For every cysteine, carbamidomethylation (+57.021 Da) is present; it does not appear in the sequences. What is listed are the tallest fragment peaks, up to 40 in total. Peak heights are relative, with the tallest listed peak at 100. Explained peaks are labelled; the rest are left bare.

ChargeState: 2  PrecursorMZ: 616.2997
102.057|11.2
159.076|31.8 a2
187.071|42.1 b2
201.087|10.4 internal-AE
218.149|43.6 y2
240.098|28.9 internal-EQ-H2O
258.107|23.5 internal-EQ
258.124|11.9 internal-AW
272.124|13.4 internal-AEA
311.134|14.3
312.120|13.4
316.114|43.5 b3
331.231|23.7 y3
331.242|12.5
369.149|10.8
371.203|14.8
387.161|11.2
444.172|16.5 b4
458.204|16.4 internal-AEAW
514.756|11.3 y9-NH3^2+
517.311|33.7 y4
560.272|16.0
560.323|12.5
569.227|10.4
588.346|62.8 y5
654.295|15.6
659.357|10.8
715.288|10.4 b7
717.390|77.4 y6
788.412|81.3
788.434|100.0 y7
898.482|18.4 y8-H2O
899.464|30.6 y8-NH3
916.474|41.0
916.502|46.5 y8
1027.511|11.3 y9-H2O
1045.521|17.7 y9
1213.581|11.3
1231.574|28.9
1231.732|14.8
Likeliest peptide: DAEQAEAWIAK (confidence 99%)
Modifications: none; Elemental formula: C54H82N14O19; Calculated monoisotopic mass: 1230.5881 Da; Error: -2.6 ppm; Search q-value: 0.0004; Precursor neutral mass: 1230.585 Da; Stretches of unproven order: D1-A2, A10-K11

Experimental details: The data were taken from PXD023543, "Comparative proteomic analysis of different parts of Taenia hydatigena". In terms of species, the sample is from Taenia hydatigena. The digestion used trypsin. Spectrometer: TripleTOF 5600.